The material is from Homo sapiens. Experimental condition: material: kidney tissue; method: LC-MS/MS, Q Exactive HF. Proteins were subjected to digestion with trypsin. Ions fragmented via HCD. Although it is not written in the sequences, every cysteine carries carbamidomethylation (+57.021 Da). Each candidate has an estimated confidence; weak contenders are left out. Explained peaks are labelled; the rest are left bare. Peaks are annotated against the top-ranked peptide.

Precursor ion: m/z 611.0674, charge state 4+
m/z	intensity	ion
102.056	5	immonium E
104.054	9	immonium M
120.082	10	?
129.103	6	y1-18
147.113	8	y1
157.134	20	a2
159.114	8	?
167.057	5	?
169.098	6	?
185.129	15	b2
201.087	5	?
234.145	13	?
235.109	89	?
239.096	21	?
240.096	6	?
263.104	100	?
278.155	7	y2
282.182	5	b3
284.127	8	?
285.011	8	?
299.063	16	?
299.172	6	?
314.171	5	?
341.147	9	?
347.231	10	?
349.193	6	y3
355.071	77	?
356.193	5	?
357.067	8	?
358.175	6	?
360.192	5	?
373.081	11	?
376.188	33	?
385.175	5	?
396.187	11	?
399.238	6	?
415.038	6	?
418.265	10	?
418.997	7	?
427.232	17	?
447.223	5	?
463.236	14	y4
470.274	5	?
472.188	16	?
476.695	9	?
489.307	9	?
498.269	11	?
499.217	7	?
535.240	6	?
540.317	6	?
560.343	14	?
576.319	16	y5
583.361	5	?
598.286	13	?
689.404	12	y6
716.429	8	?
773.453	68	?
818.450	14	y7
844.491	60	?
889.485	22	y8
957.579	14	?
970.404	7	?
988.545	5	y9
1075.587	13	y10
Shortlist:
#1 LAPAN[+0.9840]GMPTGENVISVAELINAMK - favoured, 80%
#2 LAPANGMPTGEN[+0.9840]VISVAELINAMK - outside chance, 15%
Localization is not certain.
Protein match: Mitochondrial proton/calcium exchanger protein (LETM1, O95202)
Position in protein: 635-658
Species: Homo sapiens